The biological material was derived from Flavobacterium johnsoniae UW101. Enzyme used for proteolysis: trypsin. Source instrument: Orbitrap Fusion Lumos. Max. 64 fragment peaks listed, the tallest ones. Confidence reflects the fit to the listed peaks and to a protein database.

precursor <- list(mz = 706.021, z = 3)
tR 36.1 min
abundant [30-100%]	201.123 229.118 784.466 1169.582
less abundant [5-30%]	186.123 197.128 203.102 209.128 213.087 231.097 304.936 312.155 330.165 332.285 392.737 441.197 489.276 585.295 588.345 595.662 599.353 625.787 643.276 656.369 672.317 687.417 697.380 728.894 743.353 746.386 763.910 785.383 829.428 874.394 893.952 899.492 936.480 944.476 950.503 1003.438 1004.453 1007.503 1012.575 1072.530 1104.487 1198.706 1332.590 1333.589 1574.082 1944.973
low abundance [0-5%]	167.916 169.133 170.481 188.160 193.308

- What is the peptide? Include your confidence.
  {"DLTEMAEEGKLDPVVGREK": "very high"}

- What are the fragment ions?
  internal-PV-CO = 169.133, internal-GK = 186.123, internal-PV = 197.128, a2 = 201.123, internal-TE-CO = 203.102, internal-DP = 213.087, b2 = 229.118, internal-TE = 231.097, b3-H2O = 312.155, b3 = 330.165, y7^2 = 392.737, b4-H2O = 441.197, y4 = 489.276, y5 = 588.345, y11^2 = 599.353, b6-H2O = 643.276, y6 = 687.417, y14^2 = 763.910, y7 = 784.466, y15^2 = 829.428, y16^2 = 893.952, y8 = 899.492, y17^2 = 944.476, y9 = 1012.575, b10 = 1104.487, b12 = 1332.590, b12 isotope = 1333.589

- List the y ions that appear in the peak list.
  y4, y5, y6, y7, y8, y9, y11, y14, y15, y16 and y17.

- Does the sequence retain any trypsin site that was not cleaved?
  Total missed: 2 (after K10 and R17).